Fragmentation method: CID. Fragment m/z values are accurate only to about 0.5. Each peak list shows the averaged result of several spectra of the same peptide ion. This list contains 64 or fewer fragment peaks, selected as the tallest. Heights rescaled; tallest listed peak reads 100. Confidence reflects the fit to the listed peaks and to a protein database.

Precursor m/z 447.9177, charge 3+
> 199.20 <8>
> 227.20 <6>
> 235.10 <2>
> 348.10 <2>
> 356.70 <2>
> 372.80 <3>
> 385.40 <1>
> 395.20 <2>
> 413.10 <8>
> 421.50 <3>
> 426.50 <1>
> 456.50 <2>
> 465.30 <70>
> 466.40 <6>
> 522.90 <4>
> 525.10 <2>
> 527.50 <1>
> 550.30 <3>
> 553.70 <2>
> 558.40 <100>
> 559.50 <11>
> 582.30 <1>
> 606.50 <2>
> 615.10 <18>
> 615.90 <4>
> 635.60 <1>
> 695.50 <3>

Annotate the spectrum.
y4 at 525.10, y6 +LG at 695.50, y8²⁺ +PH at 465.30, y9²⁺ +D at 522.90, y10²⁺ +A at 558.40, y11²⁺ +L at 615.10, b2 +LL at 227.20, b4 +AD at 413.10, a2 at 199.20

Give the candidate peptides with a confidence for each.
LLADPHLGHVNR, probability 99%

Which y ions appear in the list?
y4, y6, y8, y9, y10 and y11.

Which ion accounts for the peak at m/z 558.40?
The ion y10²⁺ gives the peak at m/z 558.40; it corresponds to the last 10 residues (ADPHLGHVNR), charge 2+.

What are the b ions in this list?
b2 and b4.

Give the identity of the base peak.
Identity of m/z 558.40: y10²⁺ - the last 10 residues (ADPHLGHVNR), charge 2+.